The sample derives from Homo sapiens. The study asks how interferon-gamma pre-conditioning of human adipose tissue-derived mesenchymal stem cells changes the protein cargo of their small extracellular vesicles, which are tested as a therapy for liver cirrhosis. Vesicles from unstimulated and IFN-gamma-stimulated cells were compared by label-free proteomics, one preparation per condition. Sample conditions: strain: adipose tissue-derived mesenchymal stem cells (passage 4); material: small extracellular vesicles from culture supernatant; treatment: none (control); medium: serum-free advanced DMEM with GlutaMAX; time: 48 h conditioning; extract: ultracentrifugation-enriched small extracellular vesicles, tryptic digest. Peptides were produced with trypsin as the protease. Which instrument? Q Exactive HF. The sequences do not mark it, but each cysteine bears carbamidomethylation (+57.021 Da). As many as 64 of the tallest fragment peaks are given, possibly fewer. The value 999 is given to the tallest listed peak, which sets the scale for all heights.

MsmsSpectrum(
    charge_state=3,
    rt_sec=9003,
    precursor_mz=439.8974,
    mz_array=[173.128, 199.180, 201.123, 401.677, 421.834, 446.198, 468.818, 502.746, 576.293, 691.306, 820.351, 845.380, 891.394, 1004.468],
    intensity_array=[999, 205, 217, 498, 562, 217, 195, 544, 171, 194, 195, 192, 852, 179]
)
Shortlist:
* LSIIAT[Formyl]DHTYR (90%)
Modifications: formylation on T6
Chemical formula: C58H92N16O19
Theoretical neutral mass: 1316.6725 Da
Intensity explained: 78%
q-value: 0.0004
Protein match: Collagen alpha-1(VI) chain (COL6A1, P12109)
Position in protein: 200-210
Protein's organism: Homo sapiens
Precursor neutral mass: 1316.670 Da
Residues the ladder does not order: L1-S2, H8-R11
Peak annotations:
173.128 a2
201.123 b2
401.677 y6-H2O^2
446.198 y7^2
502.746 y8^2
576.293 y4
691.306 y5
820.351 y6
891.394 y7
1004.468 y8